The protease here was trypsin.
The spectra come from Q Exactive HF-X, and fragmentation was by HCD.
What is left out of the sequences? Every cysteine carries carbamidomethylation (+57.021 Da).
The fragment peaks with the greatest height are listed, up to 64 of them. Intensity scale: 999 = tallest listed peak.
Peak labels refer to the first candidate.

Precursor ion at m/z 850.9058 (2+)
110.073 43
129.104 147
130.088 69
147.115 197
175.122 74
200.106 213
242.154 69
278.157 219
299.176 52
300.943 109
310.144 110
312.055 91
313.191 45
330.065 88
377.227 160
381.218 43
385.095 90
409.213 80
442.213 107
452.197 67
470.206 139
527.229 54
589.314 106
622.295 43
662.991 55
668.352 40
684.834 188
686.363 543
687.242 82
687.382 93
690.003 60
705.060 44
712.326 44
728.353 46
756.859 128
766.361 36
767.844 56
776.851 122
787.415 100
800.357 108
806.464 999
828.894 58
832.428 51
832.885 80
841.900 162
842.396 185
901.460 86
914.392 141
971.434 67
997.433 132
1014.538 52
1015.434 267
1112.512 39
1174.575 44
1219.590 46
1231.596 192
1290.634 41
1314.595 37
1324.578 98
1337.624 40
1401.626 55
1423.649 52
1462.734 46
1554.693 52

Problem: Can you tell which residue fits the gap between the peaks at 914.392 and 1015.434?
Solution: Subtraction gives 101.042, which matches the residue mass of threonine (T) (101.048).

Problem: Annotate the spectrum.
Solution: y1 147.12; y2 278.16; y3 377.23; y5 589.31; y6 686.36; y7 787.42; y8 901.46; y9 1014.54; y10 1174.58; y11 1231.60; y12++ 684.83; y13++ 728.35; y14++ 756.86; b5 470.21; b6 527.23; b9 914.39; b10 1015.43; b13 1324.58; b14 1423.65; b14++ 712.33; b15 1554.69; y1-H2O 129.10; y1-NH3 130.09; y6-H2O 668.35; b5-H2O 452.20; b10-H2O 997.43; a5 442.21; p-H2O++ 841.90; p-NH3++ 842.40; int(PPD) 310.14; int(PPDV) 409.21; immonium H 110.07

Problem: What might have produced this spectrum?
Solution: TSGSHGCINTPPDVMK
Match probability: 99%
Alternative assignments: none close